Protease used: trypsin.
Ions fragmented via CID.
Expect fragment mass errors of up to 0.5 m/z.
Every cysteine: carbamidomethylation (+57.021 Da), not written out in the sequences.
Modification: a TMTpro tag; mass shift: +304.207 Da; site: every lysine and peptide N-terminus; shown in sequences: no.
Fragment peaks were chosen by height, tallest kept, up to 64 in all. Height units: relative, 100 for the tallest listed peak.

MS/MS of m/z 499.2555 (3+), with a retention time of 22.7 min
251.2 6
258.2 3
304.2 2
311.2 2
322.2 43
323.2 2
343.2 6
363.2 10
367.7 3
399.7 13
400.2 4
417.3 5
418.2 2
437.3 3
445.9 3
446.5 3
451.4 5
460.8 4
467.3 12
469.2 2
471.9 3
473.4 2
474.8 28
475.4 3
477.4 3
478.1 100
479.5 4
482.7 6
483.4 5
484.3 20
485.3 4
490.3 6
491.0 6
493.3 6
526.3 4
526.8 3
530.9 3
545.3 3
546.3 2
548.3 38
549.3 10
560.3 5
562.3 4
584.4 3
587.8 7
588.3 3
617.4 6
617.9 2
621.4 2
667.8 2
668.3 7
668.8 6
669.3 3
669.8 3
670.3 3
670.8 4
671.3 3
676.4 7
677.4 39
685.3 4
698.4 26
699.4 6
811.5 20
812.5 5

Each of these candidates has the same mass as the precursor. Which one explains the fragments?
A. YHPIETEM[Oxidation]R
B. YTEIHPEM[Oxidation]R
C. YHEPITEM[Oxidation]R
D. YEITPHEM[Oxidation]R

(B)
A count of matched b and y ions gives 4 for A, 10 for B, 5 for C and 7 for D.

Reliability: 95%
Fragment matches: y2 at 322.2, y6++ at 399.7, y3 at 451.4, b5++ at 474.8, y4 at 548.3, y4 13C at 549.3, y5 at 685.3, b3 at 698.4, b3 13C at 699.4, b4 at 811.5, b4 13C at 812.5